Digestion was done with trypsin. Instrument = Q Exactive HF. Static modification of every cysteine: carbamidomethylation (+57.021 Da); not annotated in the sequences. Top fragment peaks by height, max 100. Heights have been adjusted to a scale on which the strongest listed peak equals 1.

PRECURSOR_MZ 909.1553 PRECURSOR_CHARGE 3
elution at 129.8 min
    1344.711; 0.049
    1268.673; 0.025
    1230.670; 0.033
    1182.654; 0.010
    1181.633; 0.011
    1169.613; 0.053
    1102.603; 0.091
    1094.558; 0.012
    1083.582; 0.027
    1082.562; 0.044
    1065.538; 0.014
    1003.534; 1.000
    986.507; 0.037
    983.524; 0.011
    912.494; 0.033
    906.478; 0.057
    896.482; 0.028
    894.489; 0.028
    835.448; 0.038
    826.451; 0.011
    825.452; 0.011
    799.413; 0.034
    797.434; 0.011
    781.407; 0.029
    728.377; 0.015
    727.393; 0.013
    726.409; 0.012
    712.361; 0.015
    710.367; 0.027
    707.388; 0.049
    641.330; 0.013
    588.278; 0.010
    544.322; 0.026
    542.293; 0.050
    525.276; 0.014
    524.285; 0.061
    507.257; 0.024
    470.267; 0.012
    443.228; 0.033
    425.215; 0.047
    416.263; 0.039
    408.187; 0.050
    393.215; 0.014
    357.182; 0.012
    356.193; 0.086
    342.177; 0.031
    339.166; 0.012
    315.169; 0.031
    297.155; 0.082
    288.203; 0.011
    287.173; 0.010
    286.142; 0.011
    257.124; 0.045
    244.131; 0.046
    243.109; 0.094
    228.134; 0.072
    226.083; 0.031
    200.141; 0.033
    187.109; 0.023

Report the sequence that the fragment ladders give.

With a charge of 3+, the precursor at m/z 909.1553 amounts to 2724.444 Da as a neutral molecule.

y series (read from the C-terminus; start 19.018, water plus a proton):
y2 288.203: +269.185 = a gap (could be L/I + R, in either order)
y? 416.263: +128.060 = a gap (could be Q, or A + G, in either order)
y? 544.322: +128.059 = Q
y? 707.388: +163.066 = Y
y? 835.448: +128.060 = Q
y? 906.478: +71.030 = A
y? 1003.534: +97.056 = P
y? 1102.603: +99.069 = V
y? 1230.670: +128.067 = Q
y? 1344.711: +114.041 = N
Step from the final y ion to the whole peptide (MH+): 1380.74 = unidentified residues

b series, read from the N-terminus, beginning at a proton (1.007):
b2 187.109: +186.102 = a gap (could be S + V, in either order)
b3 244.131: +57.022 = G
b4 315.169: +71.038 = A
b5 443.228: +128.059 = Q
b6 542.293: +99.065 = V
b7 728.377: +186.084 = W
b8 799.413: +71.036 = A
b9 912.494: +113.081 = L/I
b10 983.524: +71.030 = A
b? 1268.673: +285.149 = a gap (could be E + R, or V + W, in either order)

Across the two ladders, b 1268.673 to the complement of y 1344.711: 113.07 = L/I

Combined: <gap 186.102>GAQVWALA<gap 285.149>LNQVPAQYQ<gap 128.060><gap 269.185>. These steps give only the mass of each gap. Each L may be isoleucine.

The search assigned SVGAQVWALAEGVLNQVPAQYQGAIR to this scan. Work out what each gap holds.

186.102 Da is SV, whose residues add up to 186.100.
285.149 Da is EGV, whose residues add up to 285.132.
128.060 Da is GA, whose residues add up to 128.059.
269.185 Da is IR, whose residues add up to 269.185.
Whole peptide: calculated 2724.435 Da, measured 2724.444.

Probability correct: 0.99
Annotation: 187.109 [b(2)]; 200.141 [internal QV-CO]; 228.134 [internal QV]; 243.109 [internal NQ]; 244.131 [b(3)]; 257.124 [internal GAQ]; 286.142 [internal EGV]; 287.173 [a(4)]; 288.203 [y(2)]; 297.155 [b(4)-H2O]; 315.169 [b(4)]; 342.177 [internal NQV]; 356.193 [internal LNQ]; 357.182 [internal AEGV]; 416.263 [y(4)]; 425.215 [b(5)-H2O]; 443.228 [b(5)]; 524.285 [b(6)-H2O]; 525.276 [b(6)-NH3]; 542.293 [b(6)]; 544.322 [y(5)]; 588.278 [internal PAQYQ]; 707.388 [y(6)]; 710.367 [b(7)-H2O]; 728.377 [b(7)]; 781.407 [b(8)-H2O]; 799.413 [b(8)]; 835.448 [y(7)]; 894.489 [b(9)-H2O]; 906.478 [y(8)]; 912.494 [b(9)]; 983.524 [b(10)]; 986.507 [y(9)-NH3]; 1003.534 [y(9)]; 1083.582 [y(20)-H2O(2+)]; 1094.558 [b(11)-H2O]; 1102.603 [y(10)]; 1169.613 [b(12)]; 1230.670 [y(11)]; 1268.673 [b(13)]; 1344.711 [y(12)]